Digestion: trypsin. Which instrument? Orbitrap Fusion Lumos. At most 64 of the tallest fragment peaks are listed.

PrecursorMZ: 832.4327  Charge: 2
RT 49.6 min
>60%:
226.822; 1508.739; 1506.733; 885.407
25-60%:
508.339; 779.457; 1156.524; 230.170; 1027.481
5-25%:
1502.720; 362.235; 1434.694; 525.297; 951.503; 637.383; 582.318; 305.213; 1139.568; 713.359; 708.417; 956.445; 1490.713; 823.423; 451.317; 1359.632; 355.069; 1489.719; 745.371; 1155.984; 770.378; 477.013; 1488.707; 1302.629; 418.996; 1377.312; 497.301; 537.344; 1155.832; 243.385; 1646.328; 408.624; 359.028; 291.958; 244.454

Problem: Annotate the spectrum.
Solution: 451.32 y(1), 508.34 y(2), 637.38 y(3), 708.42 y(4), 779.46 y(5), 951.50 y(7), 1139.57 y(9), 1302.63 y(10), 362.24 b(1), 525.30 b(2), 582.32 b(3), 713.36 b(4), 770.38 b(5), 885.41 b(6), 956.45 b(7), 1027.48 b(8), 1156.52 b(9), 497.30 a(2), 823.42 precursor-H2O 2+, 305.21 tag ion

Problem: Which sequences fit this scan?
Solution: [+304.2071]-GYGMGDAAEGK[+304.2071] (0.99)

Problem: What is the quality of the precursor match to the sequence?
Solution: Theoretical m/z = 832.4339, thus error = -1.4 ppm.

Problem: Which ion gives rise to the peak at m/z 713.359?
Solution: Assignment for m/z 713.359: b(4), i.e. the first 4 residues (GYGM), charge 1+.